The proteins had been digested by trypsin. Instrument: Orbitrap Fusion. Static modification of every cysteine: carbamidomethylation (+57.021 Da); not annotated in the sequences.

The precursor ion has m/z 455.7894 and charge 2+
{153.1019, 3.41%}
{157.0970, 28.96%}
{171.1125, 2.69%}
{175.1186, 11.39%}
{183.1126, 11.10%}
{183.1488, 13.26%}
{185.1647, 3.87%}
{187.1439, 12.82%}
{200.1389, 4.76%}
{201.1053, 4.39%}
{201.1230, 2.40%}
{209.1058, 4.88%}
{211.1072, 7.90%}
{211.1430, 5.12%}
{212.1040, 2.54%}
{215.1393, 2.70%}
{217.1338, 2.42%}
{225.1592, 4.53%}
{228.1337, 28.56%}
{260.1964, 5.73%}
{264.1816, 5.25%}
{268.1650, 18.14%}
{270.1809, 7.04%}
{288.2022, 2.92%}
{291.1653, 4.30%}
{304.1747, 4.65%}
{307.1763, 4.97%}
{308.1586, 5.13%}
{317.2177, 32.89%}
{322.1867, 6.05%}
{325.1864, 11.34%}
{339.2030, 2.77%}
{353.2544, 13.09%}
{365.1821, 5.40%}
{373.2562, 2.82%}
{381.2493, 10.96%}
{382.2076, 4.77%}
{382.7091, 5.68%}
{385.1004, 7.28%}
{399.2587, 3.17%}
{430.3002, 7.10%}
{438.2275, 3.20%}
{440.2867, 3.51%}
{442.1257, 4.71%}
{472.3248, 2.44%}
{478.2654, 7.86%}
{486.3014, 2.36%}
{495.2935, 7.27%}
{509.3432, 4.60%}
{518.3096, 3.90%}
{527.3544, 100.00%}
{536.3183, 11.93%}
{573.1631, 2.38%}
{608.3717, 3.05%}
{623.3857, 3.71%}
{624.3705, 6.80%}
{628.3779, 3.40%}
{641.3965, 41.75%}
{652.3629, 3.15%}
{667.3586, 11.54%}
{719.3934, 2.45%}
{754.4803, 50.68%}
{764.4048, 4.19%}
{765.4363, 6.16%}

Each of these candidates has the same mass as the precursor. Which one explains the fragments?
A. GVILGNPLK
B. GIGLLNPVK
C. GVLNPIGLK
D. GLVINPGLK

C fits best. b and y ion matches: 6 for A, 2 for B, 9 for C and 5 for D.

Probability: 0.99
Peaks accounted for: 527.3544 = y5 | 754.4803 = y7 | 641.3965 = y6 | 317.2177 = y3 | 157.0970 = b2 | 228.1337 = internal LN | 268.1650 = internal PIG | 183.1488 = internal PI-CO | 325.1864 = internal LNP | 381.2493 = internal PIGL | 430.3002 = y4 | 270.1809 = b3 | 624.3705 = y6-NH3 | 260.1964 = y2 | 264.1816 = y5++ | 211.1430 = internal PI | 382.2076 = internal NPIG | 200.1389 = internal LN-CO | 171.1125 = internal IG | 212.1040 = internal NP